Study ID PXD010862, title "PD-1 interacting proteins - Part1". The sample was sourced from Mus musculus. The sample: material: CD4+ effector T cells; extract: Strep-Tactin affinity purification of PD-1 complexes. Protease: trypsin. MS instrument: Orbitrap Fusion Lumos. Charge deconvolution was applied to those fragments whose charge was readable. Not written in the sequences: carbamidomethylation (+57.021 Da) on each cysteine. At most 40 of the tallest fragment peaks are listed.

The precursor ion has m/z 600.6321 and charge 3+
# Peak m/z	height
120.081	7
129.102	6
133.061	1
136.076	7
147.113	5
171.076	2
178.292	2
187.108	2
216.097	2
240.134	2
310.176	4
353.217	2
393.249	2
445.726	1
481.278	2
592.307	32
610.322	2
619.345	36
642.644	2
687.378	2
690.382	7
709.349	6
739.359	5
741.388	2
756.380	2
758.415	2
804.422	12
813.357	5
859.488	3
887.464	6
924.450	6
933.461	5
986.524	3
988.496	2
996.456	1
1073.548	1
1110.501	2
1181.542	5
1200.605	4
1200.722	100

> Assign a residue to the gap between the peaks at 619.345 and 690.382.
The residue mass of alanine (A) is 71.037, which matches the gap of 71.037.

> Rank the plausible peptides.
[Gln->pyro-Glu]-QKLQEEQENAPEFVK
Confidence: 0.99

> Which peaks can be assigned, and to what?
  120.081 Imm-F
  129.102 y1-H2O
  147.113 y1
  240.134 b2
  310.176 y5^2+
  353.217 b3
  393.249 y3
  481.278 b4
  592.307 b5-H2O
  610.322 b5
  619.345 y5
  690.382 y6
  739.359 b6
  804.422 y7
  933.461 y8
  996.456 b8
  1110.501 b9
  1181.542 b10